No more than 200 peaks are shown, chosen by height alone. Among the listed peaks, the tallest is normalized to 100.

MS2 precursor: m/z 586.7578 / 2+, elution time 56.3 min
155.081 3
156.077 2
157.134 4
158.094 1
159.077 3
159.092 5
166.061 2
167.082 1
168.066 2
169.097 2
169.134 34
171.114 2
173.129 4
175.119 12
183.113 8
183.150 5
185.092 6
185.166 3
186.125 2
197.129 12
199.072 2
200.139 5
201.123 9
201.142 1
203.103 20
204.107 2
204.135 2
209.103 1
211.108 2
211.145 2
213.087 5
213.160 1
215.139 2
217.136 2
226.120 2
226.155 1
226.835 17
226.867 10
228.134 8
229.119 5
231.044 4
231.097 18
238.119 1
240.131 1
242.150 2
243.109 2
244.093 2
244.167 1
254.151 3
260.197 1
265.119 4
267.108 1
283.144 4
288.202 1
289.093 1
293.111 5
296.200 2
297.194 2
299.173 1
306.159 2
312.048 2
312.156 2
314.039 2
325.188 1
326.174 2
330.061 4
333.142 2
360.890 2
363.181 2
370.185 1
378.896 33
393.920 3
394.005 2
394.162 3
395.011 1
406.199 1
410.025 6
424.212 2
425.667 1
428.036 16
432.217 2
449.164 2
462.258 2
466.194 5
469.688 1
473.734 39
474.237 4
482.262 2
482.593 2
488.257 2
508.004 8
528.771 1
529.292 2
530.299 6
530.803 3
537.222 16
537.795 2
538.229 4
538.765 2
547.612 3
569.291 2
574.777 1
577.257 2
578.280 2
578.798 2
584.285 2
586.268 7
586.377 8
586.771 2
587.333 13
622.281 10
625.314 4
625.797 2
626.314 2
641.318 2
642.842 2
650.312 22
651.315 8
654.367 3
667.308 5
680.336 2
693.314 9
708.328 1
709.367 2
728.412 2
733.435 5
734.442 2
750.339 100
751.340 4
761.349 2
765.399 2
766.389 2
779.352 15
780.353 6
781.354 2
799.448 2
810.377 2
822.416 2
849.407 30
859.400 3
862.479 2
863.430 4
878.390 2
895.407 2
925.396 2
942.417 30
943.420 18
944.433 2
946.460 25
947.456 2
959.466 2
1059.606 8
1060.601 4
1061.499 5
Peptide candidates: {"TEYELAC[+57.0215]MR": "99%"}
Elemental formula: C48H77N13O17S2
Calculated monoisotopic mass: 1171.5002 Da
Precursor mass error: +0.7 ppm
Organism: Escherichia coli
Residues the ladder does not order: T1-E2
Ion assignments: 158.094 (y1-NH3) | 175.119 (y1) | 203.103 (a2) | 204.107 (a2 M+1) | 213.087 (b2-H2O) | 231.097 (b2) | 306.159 (y2) | 394.162 (b3) | 406.199 (int. YEL) | 449.164 (y3-NH3) | 466.194 (y3) | 537.222 (y4) | 538.229 (y4 M+1) | 650.312 (y5) | 651.315 (y5 M+1) | 761.349 (y6-H2O) | 779.352 (y6) | 780.353 (y6 M+1) | 781.354 (y6 M+2) | 925.396 (y7-NH3) | 942.417 (y7) | 943.420 (y7 M+1)

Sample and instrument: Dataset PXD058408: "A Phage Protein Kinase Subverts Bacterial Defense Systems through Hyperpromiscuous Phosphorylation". Organism of origin: Escherichia coli. Cells were lysed in guanidinium buffer, proteins precipitated on filter plates and digested with trypsin, and phosphopeptides enriched with Fe-NTA beads. Experimental condition: material: cells. The peptides come from proteins digested with trypsin. These are HCD spectra.